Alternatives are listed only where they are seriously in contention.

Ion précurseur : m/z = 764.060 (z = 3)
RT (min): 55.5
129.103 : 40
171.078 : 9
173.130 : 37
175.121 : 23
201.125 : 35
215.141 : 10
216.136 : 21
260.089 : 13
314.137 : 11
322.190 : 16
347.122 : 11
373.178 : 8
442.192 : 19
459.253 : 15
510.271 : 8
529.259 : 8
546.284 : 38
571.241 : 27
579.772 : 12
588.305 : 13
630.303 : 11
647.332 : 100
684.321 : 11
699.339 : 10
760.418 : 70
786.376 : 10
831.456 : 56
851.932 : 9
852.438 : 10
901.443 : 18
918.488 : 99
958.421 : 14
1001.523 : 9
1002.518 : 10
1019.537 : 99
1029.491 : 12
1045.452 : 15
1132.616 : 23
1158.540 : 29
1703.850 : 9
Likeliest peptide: LSGDSKPTDQELTSAITSHFR
Confidence in the match: secure, 99%
Mods: none
Molecular formula: C97H156N28O36
Calculated mass: 2289.1237 Da
Share of listed intensity explained: 86%
Bond coverage: 15 of 20
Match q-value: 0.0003
Order not shown by the fragments: L1-S2, G3-D4, S5-K6, P7-D9
Interpreted peaks: a2 (173.130) | y1 (175.121) | b2 (201.125) | internal LT (215.141) | internal SK (216.136) | internal SGD (260.089) | internal PTD (314.137) | y2 (322.190) | internal SGDS (347.122) | b4 (373.178) | y3 (459.253) | y9++ (510.271) | y4-NH3 (529.259) | y4 (546.284) | internal PTDQE (571.241) | b11++ (579.772) | b6 (588.305) | y5-NH3 (630.303) | y5 (647.332) | y6 (760.418) | y7 (831.456) | y15++ (851.932) | y15++ isotope (852.438) | b9 (901.443) | y8 (918.488) | y9-H2O (1001.523) | y9-NH3 (1002.518) | y9 (1019.537) | b10 (1029.491) | y10 (1132.616) | b11 (1158.540)

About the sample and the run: The proteins underwent trypsin digestion. Instrument: Orbitrap Fusion Lumos (fragmentation by HCD).